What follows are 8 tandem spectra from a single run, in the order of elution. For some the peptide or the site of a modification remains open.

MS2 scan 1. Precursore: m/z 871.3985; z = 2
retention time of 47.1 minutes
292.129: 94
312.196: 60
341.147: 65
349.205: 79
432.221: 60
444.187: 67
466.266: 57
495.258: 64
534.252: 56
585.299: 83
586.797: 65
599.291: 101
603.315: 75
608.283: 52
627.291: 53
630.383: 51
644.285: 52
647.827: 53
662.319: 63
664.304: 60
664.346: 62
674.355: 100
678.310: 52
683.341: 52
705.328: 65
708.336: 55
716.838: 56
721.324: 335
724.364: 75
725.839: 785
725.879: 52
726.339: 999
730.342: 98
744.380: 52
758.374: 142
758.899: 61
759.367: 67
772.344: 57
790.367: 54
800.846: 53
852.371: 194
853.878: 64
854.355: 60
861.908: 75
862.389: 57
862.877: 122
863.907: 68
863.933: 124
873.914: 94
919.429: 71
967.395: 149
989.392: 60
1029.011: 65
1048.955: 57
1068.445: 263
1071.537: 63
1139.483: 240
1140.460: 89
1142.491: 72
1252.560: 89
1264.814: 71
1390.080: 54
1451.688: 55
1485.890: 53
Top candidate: YQPTLATDMGTMQER - very high
Modifications: none | Neutral mass: 1740.782 Da
Marked peaks: 292.129 b2 | 432.221 y3 | 585.299 b5-H2O | 603.315 b5 | 664.304 y5 | 674.355 b6 | 716.838 y13-H2O++ | 721.324 y6 | 725.839 y13++ | 726.339 y13++ M+1 | 758.374 b7-NH3 | 852.371 y7 | 862.389 parent-H2O++ | 862.877 parent-NH3++ | 967.395 y8 | 1068.445 y9 | 1139.483 y10 | 1252.560 y11

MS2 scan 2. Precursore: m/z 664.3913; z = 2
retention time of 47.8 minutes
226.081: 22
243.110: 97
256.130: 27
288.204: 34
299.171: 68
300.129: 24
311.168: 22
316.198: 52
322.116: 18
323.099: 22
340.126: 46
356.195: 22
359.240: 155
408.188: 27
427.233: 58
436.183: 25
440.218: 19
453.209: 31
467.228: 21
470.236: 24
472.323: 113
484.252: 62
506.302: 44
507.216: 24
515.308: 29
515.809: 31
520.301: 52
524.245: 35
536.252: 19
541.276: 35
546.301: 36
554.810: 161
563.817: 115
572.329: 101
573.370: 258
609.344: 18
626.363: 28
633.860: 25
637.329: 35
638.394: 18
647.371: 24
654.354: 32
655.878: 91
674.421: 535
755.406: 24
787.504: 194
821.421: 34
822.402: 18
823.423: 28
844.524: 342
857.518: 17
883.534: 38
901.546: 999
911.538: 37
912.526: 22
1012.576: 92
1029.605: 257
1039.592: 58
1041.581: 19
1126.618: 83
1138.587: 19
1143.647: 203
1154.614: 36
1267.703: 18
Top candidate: not identified
Neutral mass: 1326.768 Da

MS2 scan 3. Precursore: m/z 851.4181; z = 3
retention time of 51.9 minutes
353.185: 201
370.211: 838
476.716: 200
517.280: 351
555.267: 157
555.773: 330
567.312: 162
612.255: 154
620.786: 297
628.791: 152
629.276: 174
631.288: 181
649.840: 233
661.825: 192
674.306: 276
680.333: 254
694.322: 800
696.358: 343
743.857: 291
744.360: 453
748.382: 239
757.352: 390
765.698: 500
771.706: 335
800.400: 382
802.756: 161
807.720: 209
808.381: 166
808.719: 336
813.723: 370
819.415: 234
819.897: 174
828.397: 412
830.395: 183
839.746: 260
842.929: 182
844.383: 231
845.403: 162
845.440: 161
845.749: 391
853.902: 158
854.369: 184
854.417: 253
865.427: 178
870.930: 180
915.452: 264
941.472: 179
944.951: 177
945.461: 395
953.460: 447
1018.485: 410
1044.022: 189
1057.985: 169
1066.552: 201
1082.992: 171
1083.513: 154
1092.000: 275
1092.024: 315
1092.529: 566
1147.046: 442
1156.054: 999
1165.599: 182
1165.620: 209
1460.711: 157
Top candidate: LQQFFNHH[Carbamidomethyl]MFVLEQEEYKK - moderate
Neutral mass: 2551.232 Da
Marked peaks: 353.185 b3-NH3 | 370.211 b3 | 517.280 b4 | 555.267 b8++ | 567.312 y4 | 620.786 b9++ | 694.322 b10++ | 696.358 y5 | 743.857 b11++ | 744.360 b11++ M+1 | 800.400 b12++ | 813.723 y18+++ | 819.415 y12++ | 845.403 parent-H2O+++ | 845.749 parent-NH3+++ | 915.452 b7 | 944.951 y14++ | 945.461 y14++ M+1 | 953.460 y7 | 1018.485 y15++ | 1057.985 b16++ | 1066.552 y8 | 1083.513 y16-NH3++ | 1092.024 y16++ | 1092.529 y16++ M+1 | 1147.046 y17-H2O++ | 1156.054 y17++ | 1165.620 y9

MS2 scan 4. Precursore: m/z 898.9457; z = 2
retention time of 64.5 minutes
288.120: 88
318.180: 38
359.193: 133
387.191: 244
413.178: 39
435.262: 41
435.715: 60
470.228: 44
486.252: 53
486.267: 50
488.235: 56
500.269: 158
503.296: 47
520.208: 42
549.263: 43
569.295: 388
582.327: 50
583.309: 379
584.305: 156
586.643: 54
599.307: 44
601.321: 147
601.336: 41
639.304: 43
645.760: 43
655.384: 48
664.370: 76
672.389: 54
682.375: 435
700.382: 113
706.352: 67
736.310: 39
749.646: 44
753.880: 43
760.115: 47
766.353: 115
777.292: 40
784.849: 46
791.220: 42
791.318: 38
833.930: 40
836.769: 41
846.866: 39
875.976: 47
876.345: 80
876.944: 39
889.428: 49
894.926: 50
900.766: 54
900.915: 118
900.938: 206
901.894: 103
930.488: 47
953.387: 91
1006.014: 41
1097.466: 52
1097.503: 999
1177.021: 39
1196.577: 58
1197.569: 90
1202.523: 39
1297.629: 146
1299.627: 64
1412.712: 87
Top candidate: SEAVITVPAYFNDSQR - high
Modifications: none | Neutral mass: 1795.877 Da
Marked peaks: 288.120 b3 | 359.193 a4 | 387.191 b4 | 500.269 b5 | 549.263 y9++ | 583.309 b6-H2O | 601.321 b6 | 682.375 b7-H2O | 700.382 b7 | 766.353 y6 | 1097.503 y9 | 1196.577 y10 | 1297.629 y11

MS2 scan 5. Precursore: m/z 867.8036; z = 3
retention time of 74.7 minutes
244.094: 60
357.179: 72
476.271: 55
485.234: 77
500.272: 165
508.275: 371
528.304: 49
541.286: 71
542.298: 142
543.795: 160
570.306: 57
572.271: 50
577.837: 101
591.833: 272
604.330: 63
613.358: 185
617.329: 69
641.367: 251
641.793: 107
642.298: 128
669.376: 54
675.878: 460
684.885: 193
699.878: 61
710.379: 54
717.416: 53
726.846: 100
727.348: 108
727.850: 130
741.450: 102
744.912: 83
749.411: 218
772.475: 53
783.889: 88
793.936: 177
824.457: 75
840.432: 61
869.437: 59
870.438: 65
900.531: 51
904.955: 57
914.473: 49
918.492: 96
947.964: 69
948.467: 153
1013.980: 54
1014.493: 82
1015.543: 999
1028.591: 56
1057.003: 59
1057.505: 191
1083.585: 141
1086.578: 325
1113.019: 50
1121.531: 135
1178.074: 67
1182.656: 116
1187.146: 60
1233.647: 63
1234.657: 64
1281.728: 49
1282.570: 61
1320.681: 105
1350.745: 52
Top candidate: VE[Methyl]TGVLKPNMVVSFAPSNLQTEVK - low
Neutral mass: 2600.389 Da
Marked peaks: 476.271 y4 | 500.272 b5 | 508.275 y9++ | 542.298 b10++ | 543.795 y10++ | 591.833 b11++ | 604.330 y5 | 613.358 b6 | 617.329 y11++ | 641.367 b12++ | 675.878 b13-H2O++ | 684.885 b13++ | 710.379 y13++ | 717.416 y6 | 741.450 b7 | 749.411 b14-H2O++ | 793.936 b15++ | 918.492 y8 | 1015.543 y9 | 1083.585 b10 | 1086.578 y10 | 1182.656 b11 | 1233.647 y11 | 1234.657 y11 M+1 | 1281.728 b12 | 1320.681 y12 | 1350.745 b13-H2O

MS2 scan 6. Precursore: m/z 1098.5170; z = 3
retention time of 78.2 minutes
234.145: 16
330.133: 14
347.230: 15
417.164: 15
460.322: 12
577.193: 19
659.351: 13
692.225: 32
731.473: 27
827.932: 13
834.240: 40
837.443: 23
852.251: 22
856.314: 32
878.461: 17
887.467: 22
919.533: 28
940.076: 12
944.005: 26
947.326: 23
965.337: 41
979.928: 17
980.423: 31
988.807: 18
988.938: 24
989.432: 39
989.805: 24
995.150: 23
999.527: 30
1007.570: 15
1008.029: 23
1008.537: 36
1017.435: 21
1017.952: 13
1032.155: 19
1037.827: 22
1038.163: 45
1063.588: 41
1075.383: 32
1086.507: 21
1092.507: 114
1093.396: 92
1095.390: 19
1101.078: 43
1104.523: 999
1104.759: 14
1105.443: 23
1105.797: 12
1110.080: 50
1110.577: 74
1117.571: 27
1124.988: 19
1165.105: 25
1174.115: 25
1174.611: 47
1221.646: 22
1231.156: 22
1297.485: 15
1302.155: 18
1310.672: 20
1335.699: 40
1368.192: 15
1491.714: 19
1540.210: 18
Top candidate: EAESC[Carbamidomethyl]DC[Carbamidomethyl]LQGFQLTHS[Dehydrated]LGGGTGSGMGTLLISK - low or EAESC[Carbamidomethyl]DC[Carbamidomethyl]LQGFQLT[Dehydrated]HSLGGGTGSGMGTLLISK - very low or EAESC[Carbamidomethyl]DC[Carbamidomethyl]LQGFQLTHSLGGGT[Dehydrated]GSGMGTLLISK - very low
The fragments leave the site open.
Neutral mass: 3292.529 Da
Marked peaks (top candidate): 234.145 y2 | 330.133 b3 | 347.230 y3 | 417.164 b4 | 577.193 b5 | 659.351 y15-H2O++ | 692.225 b6 | 731.473 y7 | 827.932 y18++ | 834.240 b7-H2O | 852.251 b7 | 878.461 y19++ | 919.533 y9 | 947.326 b8-H2O | 965.337 b8 | 979.928 b17++ | 980.423 b17++ M+1 | 988.807 y29+++ | 1063.588 y11 | 1075.383 b9-H2O | 1092.507 parent-H2O+++ | 1093.396 b9 | 1101.078 y23++ | 1165.105 y24++ | 1221.646 y13 | 1297.485 b11 | 1335.699 y15

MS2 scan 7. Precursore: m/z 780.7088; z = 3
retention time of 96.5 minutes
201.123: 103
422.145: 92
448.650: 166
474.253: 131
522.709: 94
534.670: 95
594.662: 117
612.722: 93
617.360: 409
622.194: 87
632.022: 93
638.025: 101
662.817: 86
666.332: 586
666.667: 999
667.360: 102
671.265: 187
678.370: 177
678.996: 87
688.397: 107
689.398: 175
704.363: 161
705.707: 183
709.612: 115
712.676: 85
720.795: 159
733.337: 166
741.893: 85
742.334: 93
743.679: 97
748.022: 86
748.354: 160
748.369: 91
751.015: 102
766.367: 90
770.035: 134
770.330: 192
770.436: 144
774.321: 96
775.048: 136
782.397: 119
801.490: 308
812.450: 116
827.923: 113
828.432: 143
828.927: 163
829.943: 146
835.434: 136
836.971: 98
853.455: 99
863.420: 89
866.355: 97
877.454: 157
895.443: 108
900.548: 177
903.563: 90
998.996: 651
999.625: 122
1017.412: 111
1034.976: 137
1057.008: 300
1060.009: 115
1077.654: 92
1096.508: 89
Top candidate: VQDDEVGDGTTSVVVLASELLR plus a calcium ion in place of two protons (+37.947 Da), site not determined - low
Neutral mass: 2339.105 Da
Marked peaks: 617.360 y5 | 666.667 y19+++ | 688.397 y6 | 775.048 parent-NH3+++ | 801.490 y7 | 827.923 y16++ | 828.432 y16++ M+1 | 828.927 y16++ M+2 | 877.454 y17++ | 900.548 y8 | 999.625 y9 | 1057.008 y20++

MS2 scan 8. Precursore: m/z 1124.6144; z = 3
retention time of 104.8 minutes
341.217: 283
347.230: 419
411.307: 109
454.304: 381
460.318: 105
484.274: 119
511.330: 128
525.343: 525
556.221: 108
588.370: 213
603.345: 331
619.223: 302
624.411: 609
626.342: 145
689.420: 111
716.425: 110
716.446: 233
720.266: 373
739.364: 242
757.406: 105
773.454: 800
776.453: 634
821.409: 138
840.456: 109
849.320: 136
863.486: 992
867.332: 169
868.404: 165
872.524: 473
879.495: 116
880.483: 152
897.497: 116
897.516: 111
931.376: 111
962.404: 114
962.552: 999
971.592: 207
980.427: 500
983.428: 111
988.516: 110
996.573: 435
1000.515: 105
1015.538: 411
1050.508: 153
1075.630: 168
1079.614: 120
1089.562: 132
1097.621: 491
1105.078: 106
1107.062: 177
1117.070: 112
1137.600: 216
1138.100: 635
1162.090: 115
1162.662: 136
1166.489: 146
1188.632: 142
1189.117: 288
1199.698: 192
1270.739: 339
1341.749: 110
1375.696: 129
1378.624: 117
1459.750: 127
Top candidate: unassigned
Neutral mass: 3370.821 Da

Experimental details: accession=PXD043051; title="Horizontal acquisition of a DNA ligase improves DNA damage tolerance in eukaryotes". This one is from Adineta vaga. The sample: material: whole animal soluble protein extract. The digest was prepared with trypsin. The spectra were recorded on timsTOF Pro.